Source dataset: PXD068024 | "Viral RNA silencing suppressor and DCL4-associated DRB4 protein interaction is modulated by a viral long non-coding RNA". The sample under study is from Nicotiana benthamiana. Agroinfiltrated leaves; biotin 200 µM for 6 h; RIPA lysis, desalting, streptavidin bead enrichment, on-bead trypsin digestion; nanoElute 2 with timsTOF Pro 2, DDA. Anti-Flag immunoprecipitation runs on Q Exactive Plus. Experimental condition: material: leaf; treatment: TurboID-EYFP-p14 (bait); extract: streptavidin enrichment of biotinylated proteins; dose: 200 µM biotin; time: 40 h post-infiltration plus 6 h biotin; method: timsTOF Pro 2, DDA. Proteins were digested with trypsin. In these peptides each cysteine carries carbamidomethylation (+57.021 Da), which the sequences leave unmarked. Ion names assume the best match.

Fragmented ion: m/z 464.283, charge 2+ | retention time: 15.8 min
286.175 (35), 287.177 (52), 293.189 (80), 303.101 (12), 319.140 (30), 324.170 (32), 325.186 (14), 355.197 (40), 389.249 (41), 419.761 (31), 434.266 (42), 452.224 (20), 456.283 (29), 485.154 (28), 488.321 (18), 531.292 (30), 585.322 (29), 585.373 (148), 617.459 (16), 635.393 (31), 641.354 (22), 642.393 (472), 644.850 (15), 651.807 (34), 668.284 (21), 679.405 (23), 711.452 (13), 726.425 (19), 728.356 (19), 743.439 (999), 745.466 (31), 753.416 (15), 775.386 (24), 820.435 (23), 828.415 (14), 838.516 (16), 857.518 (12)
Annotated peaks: 389.249 [y3], 488.321 [y4], 585.373 [y5], 293.189 [y5^2+], 642.393 [y6], 743.439 [y7], 286.175 [b3], 838.516 [y8-H2O], 419.761 [y8-H2O^2+], 325.186 [b4-H2O], 355.197 [int. TGPV]
First choice: AITGPVITR, probability 99%
Modifications: none
Share of listed intensity explained: 75%
Bond coverage: 5 of 8
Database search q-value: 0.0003